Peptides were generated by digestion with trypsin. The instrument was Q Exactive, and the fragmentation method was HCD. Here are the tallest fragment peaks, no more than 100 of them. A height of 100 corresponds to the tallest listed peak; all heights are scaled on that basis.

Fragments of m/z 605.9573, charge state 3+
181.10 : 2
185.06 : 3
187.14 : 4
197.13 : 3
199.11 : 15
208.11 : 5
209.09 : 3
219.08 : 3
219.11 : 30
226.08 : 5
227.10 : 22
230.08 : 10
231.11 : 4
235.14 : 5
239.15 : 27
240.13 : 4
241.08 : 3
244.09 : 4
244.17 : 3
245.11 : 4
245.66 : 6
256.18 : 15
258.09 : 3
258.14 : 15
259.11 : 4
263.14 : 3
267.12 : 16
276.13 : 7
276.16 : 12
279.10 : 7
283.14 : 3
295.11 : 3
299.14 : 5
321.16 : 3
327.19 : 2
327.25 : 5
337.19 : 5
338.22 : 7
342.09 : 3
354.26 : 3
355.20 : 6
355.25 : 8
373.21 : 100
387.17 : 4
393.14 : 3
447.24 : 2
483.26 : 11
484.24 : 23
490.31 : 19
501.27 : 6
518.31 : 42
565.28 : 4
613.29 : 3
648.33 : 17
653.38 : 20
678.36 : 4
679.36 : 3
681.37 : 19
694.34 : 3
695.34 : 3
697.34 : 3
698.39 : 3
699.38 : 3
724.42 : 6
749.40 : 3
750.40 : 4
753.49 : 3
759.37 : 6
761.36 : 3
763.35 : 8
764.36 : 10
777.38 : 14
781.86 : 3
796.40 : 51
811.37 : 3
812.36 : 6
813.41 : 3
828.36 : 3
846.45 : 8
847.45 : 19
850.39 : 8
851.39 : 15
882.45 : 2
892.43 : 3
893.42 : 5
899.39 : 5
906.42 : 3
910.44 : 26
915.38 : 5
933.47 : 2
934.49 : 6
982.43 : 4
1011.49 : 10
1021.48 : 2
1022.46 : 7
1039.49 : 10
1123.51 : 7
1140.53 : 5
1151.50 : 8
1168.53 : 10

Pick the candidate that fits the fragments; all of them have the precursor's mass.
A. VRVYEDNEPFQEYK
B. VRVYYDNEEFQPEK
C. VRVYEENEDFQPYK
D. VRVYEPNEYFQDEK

The answer is B, VRVYYDNEEFQPEK. Tally of matched b and y ions: 3 for A, 12 for B, 3 for C and 4 for D.

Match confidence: secure
Labelled peaks:
373.21 y3
648.33 y5
777.38 y6
906.42 y7
256.18 b2
355.25 b3
518.31 b4
681.37 b5
796.40 b6
910.44 b7
1039.49 b8
1168.53 b9
258.14 y2-18
355.20 y3-18
483.26 y4-18
484.24 y4-17
759.37 y6-18
850.39 y13-17^2
239.15 b2-17
338.22 b3-17
892.43 b7-18
1021.48 b8-18
1022.46 b8-17
1151.50 b9-17
327.25 a3
490.31 a4
653.38 a5
1011.49 a8
1140.53 a9
199.11 internal-PE-28
209.09 internal-PE-18
226.08 internal-NE-18
227.10 internal-PE
235.14 internal-VY-28
244.09 internal-NE
263.14 internal-VY
276.13 internal-FQ
279.10 internal-YD
393.14 internal-YDN